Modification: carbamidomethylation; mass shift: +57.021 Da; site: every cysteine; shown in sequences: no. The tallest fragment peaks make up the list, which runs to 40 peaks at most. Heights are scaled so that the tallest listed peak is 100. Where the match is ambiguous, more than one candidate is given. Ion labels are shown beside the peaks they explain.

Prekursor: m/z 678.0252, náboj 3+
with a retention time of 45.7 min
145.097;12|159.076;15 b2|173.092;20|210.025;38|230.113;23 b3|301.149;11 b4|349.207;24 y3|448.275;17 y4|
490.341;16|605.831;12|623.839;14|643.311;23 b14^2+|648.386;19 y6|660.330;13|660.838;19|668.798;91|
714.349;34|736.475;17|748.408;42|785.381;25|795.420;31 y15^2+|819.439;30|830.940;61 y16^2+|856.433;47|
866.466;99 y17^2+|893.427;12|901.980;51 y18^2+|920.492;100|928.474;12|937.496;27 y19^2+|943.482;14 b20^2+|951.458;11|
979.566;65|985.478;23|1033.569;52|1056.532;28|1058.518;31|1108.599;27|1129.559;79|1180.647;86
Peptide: SAAAAAGRTQEAAEVTVVTTK
Chance of being right: 0.99
Monoisotopic mass: 2031.0596 Da
Error: -2.9 ppm
Bonds covered: 10 of 20
Protein: Glycosyltransferase subfamily 4-like N-terminal domain-containing protein (CHLRE_12g516550v5, A0A2K3D3T2)
Species: Chlamydomonas reinhardtii
Measured neutral mass: 2031.054 Da

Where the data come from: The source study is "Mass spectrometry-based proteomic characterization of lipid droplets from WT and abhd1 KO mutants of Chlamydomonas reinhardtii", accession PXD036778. Sample: Chlamydomonas reinhardtii. Recorded for this sample: material: isolated lipid droplets; treatment: nitrogen starvation; genotype: abhd1-1 knockout. The protease here was trypsin. The instrument in this experiment was Q Exactive HF.